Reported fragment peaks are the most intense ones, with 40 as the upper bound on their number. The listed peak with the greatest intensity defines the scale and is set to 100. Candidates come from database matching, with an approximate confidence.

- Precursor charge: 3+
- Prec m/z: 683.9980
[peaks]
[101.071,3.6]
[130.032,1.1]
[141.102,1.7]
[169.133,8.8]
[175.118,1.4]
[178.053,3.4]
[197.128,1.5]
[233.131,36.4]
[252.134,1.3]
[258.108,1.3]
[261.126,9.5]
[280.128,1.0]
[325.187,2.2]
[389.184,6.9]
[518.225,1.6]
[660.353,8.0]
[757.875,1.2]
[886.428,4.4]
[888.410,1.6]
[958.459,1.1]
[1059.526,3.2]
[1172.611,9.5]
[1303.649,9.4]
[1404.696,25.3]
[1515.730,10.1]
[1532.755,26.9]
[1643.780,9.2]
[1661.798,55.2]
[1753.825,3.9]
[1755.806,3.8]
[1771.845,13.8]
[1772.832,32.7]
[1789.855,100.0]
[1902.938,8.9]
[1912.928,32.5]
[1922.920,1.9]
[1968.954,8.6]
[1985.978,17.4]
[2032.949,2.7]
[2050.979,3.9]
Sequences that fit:
1. M[+15.9949]IQEQTMLNVADNSGARR (near certain)
PTMs: oxidation on M1 | Theoretical neutral mass: 2048.9732 Da | Intensity explained: 80% | Bonds covered: 10 of 17 | Organism: Escherichia coli | Measured neutral mass: 2048.972 Da
Peak labels: 1789.855 y(16) | 1661.798 y(15) | 233.131 a(2) | 1772.832 y(16)-NH3 | 1532.755 y(14) | 1404.696 y(13) | 1771.845 y(16)-H2O | 1515.730 y(14)-NH3 | 1172.611 y(11) | 261.126 b(2) | 1303.649 y(12) | 1643.780 y(15)-H2O | 1902.938 y(17) | 660.353 y(6) | 389.184 b(3) | 886.428 y(16)-H2O++ | 101.071 immonium Q | 1059.526 y(10) | 325.187 b(3)-CH4SO | 518.225 b(4) | 197.128 b(2)-CH4SO | 175.118 y(1) | 258.108 QE internal | 757.875 y(14)-H2O++

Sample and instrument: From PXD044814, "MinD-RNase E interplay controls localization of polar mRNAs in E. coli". The sample material stems from Escherichia coli. The sample: strain: chi1488 (minicell-producing); material: minicells (cell poles); extract: anti-GFP pull-down of MS2-GFP-bound RNA, on-bead tryptic digest. The peptides come from proteins digested with trypsin. The spectra were recorded on Q Exactive Plus. Multiply charged fragments may be listed at their singly charged m/z, since the data were charge-deconvoluted.